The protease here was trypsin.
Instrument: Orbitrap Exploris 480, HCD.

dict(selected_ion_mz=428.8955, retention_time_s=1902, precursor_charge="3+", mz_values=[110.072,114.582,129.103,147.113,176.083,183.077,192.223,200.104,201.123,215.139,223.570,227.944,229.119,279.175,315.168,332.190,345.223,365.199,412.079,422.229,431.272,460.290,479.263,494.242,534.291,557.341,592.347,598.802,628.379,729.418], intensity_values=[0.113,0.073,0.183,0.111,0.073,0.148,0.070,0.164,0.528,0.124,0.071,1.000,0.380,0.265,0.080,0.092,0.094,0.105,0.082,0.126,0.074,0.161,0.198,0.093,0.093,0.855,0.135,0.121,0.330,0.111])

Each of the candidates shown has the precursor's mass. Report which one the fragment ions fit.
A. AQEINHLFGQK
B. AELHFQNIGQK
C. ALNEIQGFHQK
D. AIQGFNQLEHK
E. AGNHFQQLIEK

Choice A (AQEINHLFGQK).

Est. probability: 99%
Fragment assignments:
110.072: Imm-H
129.103: y1-18
147.113: y1
183.077: b2-17
200.104: b2
315.168: y3-17
332.190: y3
365.199: y6^2
422.229: y7^2
479.263: y4
534.291: y9-18^2
592.347: y5
598.802: y10-17^2
729.418: y6